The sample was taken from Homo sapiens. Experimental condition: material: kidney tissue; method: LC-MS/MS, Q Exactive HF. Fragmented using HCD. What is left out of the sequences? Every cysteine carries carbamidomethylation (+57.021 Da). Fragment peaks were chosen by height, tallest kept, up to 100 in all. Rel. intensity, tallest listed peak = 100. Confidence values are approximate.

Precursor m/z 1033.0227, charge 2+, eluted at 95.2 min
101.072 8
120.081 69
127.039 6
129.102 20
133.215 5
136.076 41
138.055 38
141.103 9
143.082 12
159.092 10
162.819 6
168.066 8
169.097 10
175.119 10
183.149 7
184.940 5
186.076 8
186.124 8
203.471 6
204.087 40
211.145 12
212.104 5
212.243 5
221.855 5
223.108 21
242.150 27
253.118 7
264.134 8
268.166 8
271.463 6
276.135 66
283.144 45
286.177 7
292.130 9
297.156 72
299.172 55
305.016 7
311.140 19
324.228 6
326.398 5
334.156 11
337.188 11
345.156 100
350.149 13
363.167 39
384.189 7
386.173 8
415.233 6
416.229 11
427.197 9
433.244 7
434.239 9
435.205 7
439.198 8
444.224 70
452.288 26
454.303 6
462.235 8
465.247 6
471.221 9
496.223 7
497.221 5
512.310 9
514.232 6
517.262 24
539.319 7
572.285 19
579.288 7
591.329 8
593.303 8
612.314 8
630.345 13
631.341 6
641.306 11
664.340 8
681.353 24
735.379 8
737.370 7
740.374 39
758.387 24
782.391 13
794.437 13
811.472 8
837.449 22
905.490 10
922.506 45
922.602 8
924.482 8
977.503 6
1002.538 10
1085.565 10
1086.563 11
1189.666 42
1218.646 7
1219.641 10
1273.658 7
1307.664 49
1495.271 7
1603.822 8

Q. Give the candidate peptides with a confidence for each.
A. {"FQSVPAQPGQTSPLLQYFG": "confident"}

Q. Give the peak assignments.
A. 345.156 b3-H2O | 297.156 int(PAQ) | 444.224 b4-H2O | 120.081 Imm-F | 276.135 b2 | 1307.664 y12 | 136.076 Imm-Y | 740.374 b7-H2O | 363.167 b3 | 452.288 int(PLLQ) | 758.387 b7 | 837.449 y7 | 223.108 y2 | 471.221 int(PGQTS) | 434.239 a4 | 462.235 b4 | 1603.822 y15 | 268.166 int(VPA) | 612.314 b6-H2O | 439.198 int(QYF) | 386.173 y3 | 924.482 y8 | 101.072 Imm-Q | 579.288 int(PAQPGQ) | 496.223 y4-H2O | 384.189 int(PGQT) | 324.228 int(PLL) | 514.232 y4

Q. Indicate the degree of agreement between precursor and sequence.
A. That is an error of -0.4 ppm, since the calculated m/z is 1033.0231.